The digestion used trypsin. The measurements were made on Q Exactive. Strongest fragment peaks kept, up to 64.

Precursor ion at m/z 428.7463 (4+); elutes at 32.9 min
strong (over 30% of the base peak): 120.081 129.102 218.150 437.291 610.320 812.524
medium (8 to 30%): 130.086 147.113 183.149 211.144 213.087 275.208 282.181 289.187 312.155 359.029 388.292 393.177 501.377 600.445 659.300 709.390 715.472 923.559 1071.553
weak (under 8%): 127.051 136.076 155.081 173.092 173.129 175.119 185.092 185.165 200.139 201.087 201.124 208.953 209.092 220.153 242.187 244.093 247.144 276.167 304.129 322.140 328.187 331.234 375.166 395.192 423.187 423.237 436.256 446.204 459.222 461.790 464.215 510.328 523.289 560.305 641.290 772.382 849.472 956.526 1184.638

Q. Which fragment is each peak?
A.
- y1+, 147.11
- y2+, 275.21
- y3+, 388.29
- y4+, 501.38
- y5+, 600.45
- y6+, 715.47
- y7+, 812.52
- b2+, 201.09
- b6+, 659.30
- b7+, 772.38
- y1-H2O+, 129.10
- y1-NH3+, 130.09
- y8-NH3+, 923.56
- y8-H2O++, 461.79
- b3-NH3+, 312.16
- b6-H2O+, 641.29
- a2+, 173.09
- int KNES, 459.22

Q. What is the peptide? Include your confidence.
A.
#1 AEKNESLQPDVILKK 0.99
Another precursor seems to contribute: VLDITAERPNR/3 at m/z 428.57, with y1+ 175.12, b3+ 328.19, y8+ 956.53, y9+ 1071.55, y10+ 1184.64